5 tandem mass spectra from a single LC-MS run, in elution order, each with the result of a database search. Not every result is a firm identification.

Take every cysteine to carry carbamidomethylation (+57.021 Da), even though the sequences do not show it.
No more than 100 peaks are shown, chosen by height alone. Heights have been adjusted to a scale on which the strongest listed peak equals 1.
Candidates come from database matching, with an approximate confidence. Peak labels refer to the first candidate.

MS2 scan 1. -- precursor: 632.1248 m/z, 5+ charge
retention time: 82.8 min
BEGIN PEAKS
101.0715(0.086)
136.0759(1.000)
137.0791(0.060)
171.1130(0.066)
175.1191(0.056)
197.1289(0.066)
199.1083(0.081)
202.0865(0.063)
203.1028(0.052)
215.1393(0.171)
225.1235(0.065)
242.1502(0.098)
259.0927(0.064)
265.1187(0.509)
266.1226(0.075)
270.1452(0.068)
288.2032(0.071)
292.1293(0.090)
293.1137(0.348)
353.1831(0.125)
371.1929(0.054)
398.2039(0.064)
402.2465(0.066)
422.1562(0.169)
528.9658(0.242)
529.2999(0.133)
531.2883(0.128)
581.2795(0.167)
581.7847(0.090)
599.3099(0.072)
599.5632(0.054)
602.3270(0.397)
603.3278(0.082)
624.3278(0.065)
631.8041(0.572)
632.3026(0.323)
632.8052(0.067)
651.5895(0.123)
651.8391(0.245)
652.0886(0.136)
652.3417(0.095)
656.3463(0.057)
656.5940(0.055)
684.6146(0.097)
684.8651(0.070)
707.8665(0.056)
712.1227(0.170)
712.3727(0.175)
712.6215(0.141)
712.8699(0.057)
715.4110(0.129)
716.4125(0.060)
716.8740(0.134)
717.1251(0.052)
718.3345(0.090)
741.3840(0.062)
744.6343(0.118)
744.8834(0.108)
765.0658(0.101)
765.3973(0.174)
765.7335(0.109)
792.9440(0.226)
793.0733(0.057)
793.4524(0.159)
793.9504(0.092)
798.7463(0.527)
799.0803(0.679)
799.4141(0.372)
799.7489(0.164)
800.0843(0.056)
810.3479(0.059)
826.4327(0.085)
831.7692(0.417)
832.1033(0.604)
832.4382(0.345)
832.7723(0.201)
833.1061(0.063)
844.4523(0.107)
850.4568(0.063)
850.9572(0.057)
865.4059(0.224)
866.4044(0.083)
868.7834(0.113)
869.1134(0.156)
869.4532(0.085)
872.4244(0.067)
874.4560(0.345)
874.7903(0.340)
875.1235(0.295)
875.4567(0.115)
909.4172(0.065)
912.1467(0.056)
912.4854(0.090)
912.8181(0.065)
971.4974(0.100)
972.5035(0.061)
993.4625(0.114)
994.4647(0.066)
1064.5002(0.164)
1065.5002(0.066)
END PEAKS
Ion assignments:
* 101.07 = immonium Q
* 136.08 = immonium Y
* 137.08 = immonium Y isotope
* 175.12 = y1
* 242.15 = LQ internal
* 259.09 = EE internal
* 265.12 = a2
* 266.12 = a2 isotope
* 293.11 = b2
* 353.18 = ELQ-H2O internal
* 371.19 = ELQ internal
* 402.25 = y3
* 422.16 = b3
* 528.97 = y13+++
* 529.30 = y13+++ isotope
* 531.29 = y4
* 599.31 = y26^5
* 602.33 = y5
* 603.33 = y5 isotope
* 715.41 = y6
* 716.41 = y6 isotope
* 741.38 = y19+++
* 765.07 = y20+++
* 765.40 = y20+++ isotope
* 765.73 = y20+++ 2nd isotope
* 792.94 = y13++
* 793.45 = y13++ isotope
* 793.95 = y13++ 2nd isotope
* 798.75 = y21+++
* 799.08 = y21+++ isotope
* 799.41 = y21+++ 2nd isotope
* 799.75 = y21+++ 3rd isotope
* 831.77 = y22+++
* 832.10 = y22+++ isotope
* 832.44 = y22+++ 2nd isotope
* 832.77 = y22+++ 3rd isotope
* 844.45 = y7
* 850.46 = y14++
* 850.96 = y14++ isotope
* 874.46 = y23+++
* 874.79 = y23+++ isotope
* 875.12 = y23+++ 2nd isotope
* 875.46 = y23+++ 3rd isotope
* 912.15 = y24+++
* 912.49 = y24+++ isotope
* 912.82 = y24+++ 2nd isotope
Proposed peptides:
1. YEELQVTAGRHGDDLRNTKQEIAEINR isolated at M+1 | 90%
Cleavages seen: 16 of 26

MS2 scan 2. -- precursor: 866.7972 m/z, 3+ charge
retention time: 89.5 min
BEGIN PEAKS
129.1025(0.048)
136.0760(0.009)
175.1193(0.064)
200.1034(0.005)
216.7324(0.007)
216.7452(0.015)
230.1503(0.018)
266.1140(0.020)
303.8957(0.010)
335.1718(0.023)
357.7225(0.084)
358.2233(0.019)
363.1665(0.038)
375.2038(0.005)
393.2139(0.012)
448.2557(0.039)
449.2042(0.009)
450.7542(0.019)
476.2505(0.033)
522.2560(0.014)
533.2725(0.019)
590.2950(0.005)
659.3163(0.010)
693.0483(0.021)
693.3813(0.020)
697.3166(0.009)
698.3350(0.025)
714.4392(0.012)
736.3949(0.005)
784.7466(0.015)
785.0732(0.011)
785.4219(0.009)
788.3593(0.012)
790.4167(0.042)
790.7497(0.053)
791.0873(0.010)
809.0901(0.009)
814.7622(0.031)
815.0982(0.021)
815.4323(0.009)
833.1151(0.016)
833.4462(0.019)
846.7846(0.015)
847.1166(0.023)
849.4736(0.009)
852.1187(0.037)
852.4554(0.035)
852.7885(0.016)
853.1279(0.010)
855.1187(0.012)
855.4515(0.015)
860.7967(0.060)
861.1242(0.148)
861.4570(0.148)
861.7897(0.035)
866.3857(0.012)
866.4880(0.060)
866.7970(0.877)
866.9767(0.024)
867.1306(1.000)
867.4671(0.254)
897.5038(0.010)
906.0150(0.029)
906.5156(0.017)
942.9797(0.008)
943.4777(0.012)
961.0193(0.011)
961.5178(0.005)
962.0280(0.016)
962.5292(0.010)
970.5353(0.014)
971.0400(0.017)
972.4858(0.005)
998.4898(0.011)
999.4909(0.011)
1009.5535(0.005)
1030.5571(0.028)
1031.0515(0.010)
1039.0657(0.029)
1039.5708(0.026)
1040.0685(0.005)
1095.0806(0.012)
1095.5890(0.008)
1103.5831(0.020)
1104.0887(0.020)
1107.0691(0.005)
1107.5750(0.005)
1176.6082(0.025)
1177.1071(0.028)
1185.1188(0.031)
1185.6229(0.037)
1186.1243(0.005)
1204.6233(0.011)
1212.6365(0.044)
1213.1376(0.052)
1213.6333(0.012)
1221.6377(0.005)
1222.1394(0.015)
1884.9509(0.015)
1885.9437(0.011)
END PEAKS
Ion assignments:
* 136.08 = immonium Y
* 175.12 = y1
* 230.15 = b2
* 357.72 = y6++
* 358.22 = y6++ isotope
* 375.20 = b3-H2O
* 393.21 = b3
* 450.75 = y8++
* 522.26 = b4
* 659.32 = b5
* 714.44 = y6
* 785.42 = b13++
* 788.36 = b6
* 790.42 = y20+++
* 790.75 = y20+++ isotope
* 791.09 = y20+++ 2nd isotope
* 833.12 = y21+++
* 833.45 = y21+++ isotope
* 849.47 = y15++
* 860.80 = precursor-H2O+++
* 861.12 = precursor-NH3+++
* 861.46 = precursor-NH3+++ isotope
* 861.79 = precursor-NH3+++ 2nd isotope
* 866.80 = precursor+++
* 867.13 = precursor+++ isotope
* 867.47 = precursor+++ 2nd isotope
* 897.50 = y16-NH3++
* 906.02 = y16++
* 906.52 = y16++ isotope
* 942.98 = b16++
* 943.48 = b16++ isotope
* 962.03 = y17-NH3++
* 962.53 = y17-NH3++ isotope
* 970.54 = y17++
* 971.04 = y17++ isotope
* 972.49 = b8
* 1030.56 = y18-NH3++
* 1031.05 = y18-NH3++ isotope
* 1039.07 = y18++
* 1039.57 = y18++ isotope
* 1040.07 = y18++ 2nd isotope
* 1095.08 = y19-NH3++
* 1095.59 = y19-NH3++ isotope
* 1103.58 = y19++
* 1104.09 = y19++ isotope
* 1176.61 = y20-NH3++
* 1177.11 = y20-NH3++ isotope
* 1185.12 = y20++
* 1185.62 = y20++ isotope
* 1186.12 = y20++ 2nd isotope
* 1212.64 = b21++
* 1213.14 = b21++ isotope
* 1213.63 = b21++ 2nd isotope
* 1884.95 = b16
* 1885.94 = b16 isotope
Proposed peptides:
1. TKYEHELALRQTVEADVNGLRR | 99%
Precursor error: +0.9 ppm
Cleavages seen: 12 of 21

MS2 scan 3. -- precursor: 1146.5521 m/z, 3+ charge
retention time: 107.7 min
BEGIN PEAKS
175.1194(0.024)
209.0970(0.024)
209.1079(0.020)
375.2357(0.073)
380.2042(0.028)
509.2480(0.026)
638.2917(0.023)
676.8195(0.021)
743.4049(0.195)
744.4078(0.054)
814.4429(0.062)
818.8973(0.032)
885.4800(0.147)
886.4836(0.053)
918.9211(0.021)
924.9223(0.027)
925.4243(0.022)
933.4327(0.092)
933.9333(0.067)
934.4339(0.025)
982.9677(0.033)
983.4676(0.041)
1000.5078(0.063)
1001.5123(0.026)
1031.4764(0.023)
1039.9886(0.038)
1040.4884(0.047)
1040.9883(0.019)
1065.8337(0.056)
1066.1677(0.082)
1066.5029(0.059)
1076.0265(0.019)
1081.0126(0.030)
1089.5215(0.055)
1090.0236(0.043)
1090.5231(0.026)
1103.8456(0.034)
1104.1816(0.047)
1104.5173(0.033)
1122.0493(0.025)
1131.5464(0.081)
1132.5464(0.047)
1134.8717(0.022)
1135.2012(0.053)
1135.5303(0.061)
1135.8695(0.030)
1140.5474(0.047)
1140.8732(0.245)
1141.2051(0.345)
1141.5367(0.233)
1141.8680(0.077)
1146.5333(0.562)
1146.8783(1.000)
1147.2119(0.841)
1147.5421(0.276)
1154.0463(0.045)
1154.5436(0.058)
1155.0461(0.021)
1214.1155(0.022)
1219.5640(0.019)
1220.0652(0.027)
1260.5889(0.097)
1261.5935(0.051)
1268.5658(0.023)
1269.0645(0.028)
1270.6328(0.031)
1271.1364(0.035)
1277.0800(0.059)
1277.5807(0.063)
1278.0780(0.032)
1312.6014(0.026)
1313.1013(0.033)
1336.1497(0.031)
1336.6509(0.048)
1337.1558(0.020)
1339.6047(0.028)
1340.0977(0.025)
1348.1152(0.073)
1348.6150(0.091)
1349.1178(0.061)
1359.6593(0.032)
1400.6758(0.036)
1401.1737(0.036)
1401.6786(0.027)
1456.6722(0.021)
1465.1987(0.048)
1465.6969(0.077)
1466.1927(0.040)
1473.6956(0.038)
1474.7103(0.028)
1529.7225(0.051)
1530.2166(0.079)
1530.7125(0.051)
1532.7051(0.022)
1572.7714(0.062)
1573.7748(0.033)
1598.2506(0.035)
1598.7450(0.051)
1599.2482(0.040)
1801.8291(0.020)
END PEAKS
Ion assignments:
* 175.12 = y1
* 375.24 = y3
* 380.20 = b3
* 509.25 = b4
* 638.29 = b5
* 676.82 = b11++
* 743.40 = y7
* 744.41 = y7 isotope
* 814.44 = y8
* 818.90 = b14++
* 885.48 = y9
* 886.48 = y9 isotope
* 924.92 = b17-NH3++
* 925.42 = b17-NH3++ isotope
* 933.43 = b17++
* 933.93 = b17++ isotope
* 934.43 = b17++ 2nd isotope
* 982.97 = b18++
* 983.47 = b18++ isotope
* 1000.51 = y10
* 1001.51 = y10 isotope
* 1031.48 = b19-NH3++
* 1039.99 = b19++
* 1040.49 = b19++ isotope
* 1040.99 = b19++ 2nd isotope
* 1065.83 = y30+++
* 1066.17 = y30+++ isotope
* 1066.50 = y30+++ 2nd isotope
* 1081.01 = b20-NH3++
* 1089.52 = b20++
* 1090.02 = b20++ isotope
* 1090.52 = b20++ 2nd isotope
* 1103.85 = y31+++
* 1104.18 = y31+++ isotope
* 1104.52 = y31+++ 2nd isotope
* 1131.55 = y11
* 1132.55 = y11 isotope
* 1140.55 = precursor-H2O+++
* 1140.87 = precursor-NH3+++
* 1141.21 = precursor-NH3+++ isotope
* 1141.54 = precursor-NH3+++ 2nd isotope
* 1141.87 = precursor-NH3+++ 3rd isotope
* 1154.05 = b21++
* 1154.54 = b21++ isotope
* 1155.05 = b21++ 2nd isotope
* 1219.56 = b22++
* 1220.07 = b22++ isotope
* 1260.59 = y12
* 1261.59 = y12 isotope
* 1268.57 = b23-NH3++
* 1269.06 = b23-NH3++ isotope
* 1270.63 = y25++
* 1271.14 = y25++ isotope
* 1277.08 = b23++
* 1277.58 = b23++ isotope
* 1278.08 = b23++ 2nd isotope
* 1312.60 = b24++
* 1313.10 = b24++ isotope
* 1336.15 = y26++
* 1336.65 = y26++ isotope
* 1337.16 = y26++ 2nd isotope
* 1339.60 = b25-NH3++
* 1340.10 = b25-NH3++ isotope
* 1348.12 = b25++
* 1348.62 = b25++ isotope
* 1349.12 = b25++ 2nd isotope
* 1359.66 = y13
* 1400.68 = y27++
* 1401.17 = y27++ isotope
* 1401.68 = y27++ 2nd isotope
* 1456.67 = y14-NH3
* 1465.20 = y28++
* 1465.70 = y28++ isotope
* 1466.19 = y28++ 2nd isotope
* 1473.70 = y14
* 1474.71 = y14 isotope
* 1529.72 = y29++
* 1530.22 = y29++ isotope
* 1530.71 = y29++ 2nd isotope
* 1572.77 = y15
* 1573.77 = y15 isotope
* 1598.25 = y30++
* 1598.75 = y30++ isotope
* 1599.25 = y30++ 2nd isotope
* 1801.83 = y18
Proposed peptides:
1. KNHEEEMNALRGQVGGDVNVEMDAAPGVDLSR | 99%
Precursor error: +7.1 ppm
Cleavages seen: 20 of 31

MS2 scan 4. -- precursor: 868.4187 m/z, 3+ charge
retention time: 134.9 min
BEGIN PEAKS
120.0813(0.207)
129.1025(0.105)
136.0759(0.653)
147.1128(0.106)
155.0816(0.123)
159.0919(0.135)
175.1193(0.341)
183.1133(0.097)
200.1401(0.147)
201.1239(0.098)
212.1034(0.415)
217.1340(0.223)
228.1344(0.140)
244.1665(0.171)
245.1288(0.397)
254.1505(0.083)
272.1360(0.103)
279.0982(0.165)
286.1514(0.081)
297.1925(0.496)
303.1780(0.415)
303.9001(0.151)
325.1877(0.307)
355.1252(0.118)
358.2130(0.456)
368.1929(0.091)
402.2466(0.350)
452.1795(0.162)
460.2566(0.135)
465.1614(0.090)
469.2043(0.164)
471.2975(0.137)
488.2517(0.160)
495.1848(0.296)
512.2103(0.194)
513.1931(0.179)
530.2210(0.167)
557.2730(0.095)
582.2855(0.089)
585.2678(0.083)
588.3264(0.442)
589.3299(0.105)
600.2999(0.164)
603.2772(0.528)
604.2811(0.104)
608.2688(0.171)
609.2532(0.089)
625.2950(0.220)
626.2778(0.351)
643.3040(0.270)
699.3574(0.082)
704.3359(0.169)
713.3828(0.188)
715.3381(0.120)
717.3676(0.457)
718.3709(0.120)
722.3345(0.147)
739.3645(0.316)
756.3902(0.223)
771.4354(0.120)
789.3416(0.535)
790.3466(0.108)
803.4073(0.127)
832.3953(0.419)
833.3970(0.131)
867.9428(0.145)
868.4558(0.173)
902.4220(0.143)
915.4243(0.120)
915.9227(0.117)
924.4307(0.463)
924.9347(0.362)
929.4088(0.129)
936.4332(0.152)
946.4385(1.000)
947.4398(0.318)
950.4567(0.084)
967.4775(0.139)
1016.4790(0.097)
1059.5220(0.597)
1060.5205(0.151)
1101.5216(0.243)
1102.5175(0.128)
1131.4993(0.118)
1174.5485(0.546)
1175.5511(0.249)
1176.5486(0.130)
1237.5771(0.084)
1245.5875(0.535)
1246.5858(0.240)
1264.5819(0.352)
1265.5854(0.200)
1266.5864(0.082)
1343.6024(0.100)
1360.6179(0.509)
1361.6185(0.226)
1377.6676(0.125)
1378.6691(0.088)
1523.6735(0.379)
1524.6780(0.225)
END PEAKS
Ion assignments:
* 136.08 = immonium Y
* 155.08 = PG internal
* 159.09 = immonium W
* 175.12 = y1
* 200.14 = LN-CO internal
* 212.10 = PGG internal
* 228.13 = LN internal
* 272.14 = NR[+0.9840] internal
* 279.10 = YD internal
* 286.15 = y2-NH3
* 303.18 = y2
* 325.19 = IPGG internal
* 355.13 = b3-H2O
* 402.25 = y3
* 465.16 = YDAD internal
* 488.25 = PGGIY internal
* 512.21 = b4-H2O
* 513.19 = b4-NH3
* 530.22 = b4
* 588.33 = y4
* 589.33 = y4 isotope
* 603.28 = PGGIYD internal
* 604.28 = PGGIYD internal isotope
* 625.30 = b5-H2O
* 626.28 = b5-NH3
* 643.30 = b5
* 699.36 = y5-H2O
* 717.37 = y5
* 718.37 = y5 isotope
* 739.36 = b6-NH3
* 756.39 = b6
* 832.40 = y6
* 833.40 = y6 isotope
* 915.42 = y16-H2O++
* 915.92 = y16-H2O++ isotope
* 924.43 = y16++
* 924.93 = y16++ isotope
* 929.41 = y7-NH3
* 946.44 = y7
* 947.44 = y7 isotope
* 950.46 = b9-NH3
* 967.48 = b9
* 1059.52 = y8
* 1060.52 = y8 isotope
* 1174.55 = y9
* 1175.55 = y9 isotope
* 1176.55 = y9 2nd isotope
* 1245.59 = y10
* 1246.59 = y10 isotope
* 1360.62 = y11
* 1361.62 = y11 isotope
* 1523.67 = y12
* 1524.68 = y12 isotope
Proposed peptides:
1. EENR[+0.9840]IIPGGIYDADLNDEWVQR | 75%
2. EEN[+0.9840]RIIPGGIYDADLNDEWVQR | 20%
The peaks do not settle the modification site.

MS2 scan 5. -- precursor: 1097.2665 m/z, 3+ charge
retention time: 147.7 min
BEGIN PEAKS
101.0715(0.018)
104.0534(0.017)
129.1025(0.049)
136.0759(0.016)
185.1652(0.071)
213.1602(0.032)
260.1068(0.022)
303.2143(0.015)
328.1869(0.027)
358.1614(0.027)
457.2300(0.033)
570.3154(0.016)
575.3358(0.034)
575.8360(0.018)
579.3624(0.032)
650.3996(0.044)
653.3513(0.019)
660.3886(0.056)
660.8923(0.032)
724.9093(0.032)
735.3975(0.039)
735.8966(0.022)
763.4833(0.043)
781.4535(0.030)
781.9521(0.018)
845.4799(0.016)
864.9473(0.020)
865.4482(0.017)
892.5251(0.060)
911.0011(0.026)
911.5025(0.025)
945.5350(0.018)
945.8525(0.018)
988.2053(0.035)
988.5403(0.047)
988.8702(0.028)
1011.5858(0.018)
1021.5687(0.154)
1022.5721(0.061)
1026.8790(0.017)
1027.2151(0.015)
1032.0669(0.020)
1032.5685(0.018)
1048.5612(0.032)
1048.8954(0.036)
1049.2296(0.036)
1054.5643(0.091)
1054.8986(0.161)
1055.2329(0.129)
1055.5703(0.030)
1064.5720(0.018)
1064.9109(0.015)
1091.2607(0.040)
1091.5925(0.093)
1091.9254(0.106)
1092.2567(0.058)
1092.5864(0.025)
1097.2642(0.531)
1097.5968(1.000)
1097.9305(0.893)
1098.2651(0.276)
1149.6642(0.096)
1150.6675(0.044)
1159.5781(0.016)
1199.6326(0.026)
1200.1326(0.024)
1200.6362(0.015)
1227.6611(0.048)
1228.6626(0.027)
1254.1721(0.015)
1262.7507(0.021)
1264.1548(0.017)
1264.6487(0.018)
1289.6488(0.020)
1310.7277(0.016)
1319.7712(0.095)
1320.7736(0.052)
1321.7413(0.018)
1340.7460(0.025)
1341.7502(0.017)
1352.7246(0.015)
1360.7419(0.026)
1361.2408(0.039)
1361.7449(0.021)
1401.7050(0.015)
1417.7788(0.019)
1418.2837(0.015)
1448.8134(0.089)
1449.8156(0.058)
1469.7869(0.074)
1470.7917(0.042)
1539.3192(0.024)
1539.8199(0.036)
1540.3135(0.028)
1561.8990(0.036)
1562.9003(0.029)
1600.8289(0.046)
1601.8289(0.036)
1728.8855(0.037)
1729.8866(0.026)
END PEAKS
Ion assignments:
* 101.07 = immonium Q
* 104.05 = immonium M
* 129.10 = y1-H2O
* 136.08 = immonium Y
* 185.17 = a2
* 213.16 = b2
* 260.11 = MQ internal
* 303.21 = y2
* 328.19 = b3
* 358.16 = LDE internal
* 457.23 = b4
* 570.32 = b5
* 575.34 = y9++
* 575.84 = y9++ isotope
* 579.36 = y4
* 650.40 = y5
* 653.35 = b6-H2O
* 660.39 = y11++
* 660.89 = y11++ isotope
* 724.91 = y12++
* 735.40 = b13++
* 735.90 = b13++ isotope
* 763.48 = y6
* 781.45 = y13++
* 781.95 = y13++ isotope
* 845.48 = y14++
* 864.95 = b15++
* 865.45 = b15++ isotope
* 892.53 = y7
* 911.00 = y15++
* 911.50 = y15++ isotope
* 988.21 = y25+++
* 988.54 = y25+++ isotope
* 988.87 = y25+++ 2nd isotope
* 1011.59 = b9
* 1021.57 = y8
* 1022.57 = y8 isotope
* 1032.07 = y17++
* 1032.57 = y17++ isotope
* 1091.26 = precursor-H2O+++
* 1091.59 = precursor-NH3+++
* 1091.93 = precursor-NH3+++ isotope
* 1092.26 = precursor-NH3+++ 2nd isotope
* 1092.59 = precursor-NH3+++ 3rd isotope
* 1097.26 = precursor+++
* 1097.60 = precursor+++ isotope
* 1097.93 = precursor+++ 2nd isotope
* 1098.27 = precursor+++ 3rd isotope
* 1149.66 = y9
* 1150.67 = y9 isotope
* 1199.63 = b21++
* 1200.13 = b21++ isotope
* 1200.64 = b21++ 2nd isotope
* 1227.66 = b11
* 1228.66 = b11 isotope
* 1262.75 = y10
* 1264.15 = b22++
* 1264.65 = b22++ isotope
* 1319.77 = y11
* 1320.77 = y11 isotope
* 1340.75 = b12
* 1341.75 = b12 isotope
* 1360.74 = y23++
* 1361.24 = y23++ isotope
* 1361.74 = y23++ 2nd isotope
* 1448.81 = y12
* 1449.82 = y12 isotope
* 1469.79 = b13
* 1470.79 = b13 isotope
* 1539.32 = y26++
* 1539.82 = y26++ isotope
* 1540.31 = y26++ 2nd isotope
* 1561.90 = y13
* 1562.90 = y13 isotope
* 1600.83 = b14
* 1601.83 = b14 isotope
* 1728.89 = b15
* 1729.89 = b15 isotope
Proposed peptides:
1. VLDELTLARTDLEMQIEGLKEELAYLRK | 99%
Precursor error: +4.2 ppm
Cleavages seen: 20 of 27

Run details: Taxon: Homo sapiens. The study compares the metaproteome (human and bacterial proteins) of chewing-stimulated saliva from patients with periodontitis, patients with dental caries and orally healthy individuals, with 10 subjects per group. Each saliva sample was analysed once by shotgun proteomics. Recorded for this sample: material: stimulated saliva; extract: LysC and trypsin digest; method: nano-LC C18 reversed phase, Q Exactive HF, top12 DDA HCD. The digesting enzyme was trypsin. The experiment used HCD for fragmentation.